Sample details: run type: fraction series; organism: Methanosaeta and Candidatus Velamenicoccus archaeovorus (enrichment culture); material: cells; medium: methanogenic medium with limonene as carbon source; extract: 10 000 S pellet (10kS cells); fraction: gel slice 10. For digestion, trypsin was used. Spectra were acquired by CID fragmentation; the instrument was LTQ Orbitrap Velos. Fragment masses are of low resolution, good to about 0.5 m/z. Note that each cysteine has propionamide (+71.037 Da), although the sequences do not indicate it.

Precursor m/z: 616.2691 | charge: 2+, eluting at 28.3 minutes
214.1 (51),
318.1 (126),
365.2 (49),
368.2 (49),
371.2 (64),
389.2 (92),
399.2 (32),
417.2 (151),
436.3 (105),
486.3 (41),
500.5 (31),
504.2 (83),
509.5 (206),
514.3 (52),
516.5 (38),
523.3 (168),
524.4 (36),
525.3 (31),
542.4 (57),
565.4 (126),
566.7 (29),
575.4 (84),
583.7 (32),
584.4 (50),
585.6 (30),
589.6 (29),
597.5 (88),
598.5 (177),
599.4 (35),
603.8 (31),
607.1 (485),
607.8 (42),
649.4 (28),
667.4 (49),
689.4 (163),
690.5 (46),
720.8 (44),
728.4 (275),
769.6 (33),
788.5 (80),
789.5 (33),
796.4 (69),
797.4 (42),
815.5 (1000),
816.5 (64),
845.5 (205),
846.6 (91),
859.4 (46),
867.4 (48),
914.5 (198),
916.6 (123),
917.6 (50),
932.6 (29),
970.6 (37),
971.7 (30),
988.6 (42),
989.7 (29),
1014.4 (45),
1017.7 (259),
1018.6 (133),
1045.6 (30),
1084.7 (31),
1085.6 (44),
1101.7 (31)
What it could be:
  ADMVSYEAM[Oxidation]AK: 99%
Elemental formula: C51H82N12O19S2; Intensity explained: 54%; Bonds covered: 9 of 10; Measured neutral mass: 1230.524 Da
Labelled peaks:
318.1  b3
365.2  y3
389.2  a4
399.2  b4-H2O
417.2  b4
436.3  y4
486.3  b5-H2O
504.2  b5
523.3  y9++
565.4  y5
607.1  prec-H2O++
667.4  b6
728.4  y6
796.4  b7
815.5  y7
816.5  y7 isotope
867.4  b8
914.5  y8
1014.4  b9
1045.6  y9
1085.6  b10